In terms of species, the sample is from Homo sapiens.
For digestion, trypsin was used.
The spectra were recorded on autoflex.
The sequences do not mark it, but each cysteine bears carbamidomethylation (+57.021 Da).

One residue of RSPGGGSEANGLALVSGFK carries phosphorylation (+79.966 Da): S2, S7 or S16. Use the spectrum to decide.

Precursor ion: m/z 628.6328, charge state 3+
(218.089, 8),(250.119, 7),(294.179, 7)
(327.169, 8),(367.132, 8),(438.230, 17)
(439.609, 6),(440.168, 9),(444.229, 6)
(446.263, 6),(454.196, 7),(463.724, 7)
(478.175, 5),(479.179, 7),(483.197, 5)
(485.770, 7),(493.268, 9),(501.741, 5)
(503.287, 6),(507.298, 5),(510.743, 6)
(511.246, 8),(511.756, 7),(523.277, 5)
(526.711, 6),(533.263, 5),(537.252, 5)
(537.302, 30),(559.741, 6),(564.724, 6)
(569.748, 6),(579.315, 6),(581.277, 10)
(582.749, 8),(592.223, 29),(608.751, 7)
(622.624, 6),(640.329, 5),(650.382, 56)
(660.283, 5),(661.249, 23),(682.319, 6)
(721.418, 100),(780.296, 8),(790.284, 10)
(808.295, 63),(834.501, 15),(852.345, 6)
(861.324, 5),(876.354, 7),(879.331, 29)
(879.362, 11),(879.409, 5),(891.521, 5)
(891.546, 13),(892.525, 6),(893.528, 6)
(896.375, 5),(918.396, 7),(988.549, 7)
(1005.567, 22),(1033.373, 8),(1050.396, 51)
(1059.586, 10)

RS[+79.9663]PGGGSEANGLALVSGFK, with S2 as the site. Ion(s) b4+ at 478.175 and b6+ at 592.223: match for S2, no match for S7. y6+ at 650.382, y7+ at 721.418 and b8+ at 808.295 will fit S2 but will not fit S16.

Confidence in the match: almost certain
Marked peaks: 294.179 [y2+] | 438.230 [y4+] | 440.168 [b9++] | 446.263 [y9++] | 478.175 [b4+] | 503.287 [y10++] | 537.302 [y5+] | 581.277 [b7-H3PO4+] | 592.223 [b6+] | 608.751 [b13-H2O++] | 622.624 [parent-H2O+++] | 650.382 [y6+] | 661.249 [b7-H2O+] | 721.418 [y7+] | 780.296 [a8+] | 790.284 [b8-H2O+] | 808.295 [b8+] | 834.501 [y8+] | 861.324 [b9-H2O+] | 879.331 [b9+] | 891.521 [y9+] | 988.549 [y10-NH3+] | 1005.567 [y10+] | 1033.373 [b11-NH3+] | 1050.396 [b11+] | 1059.586 [y11-NH3+]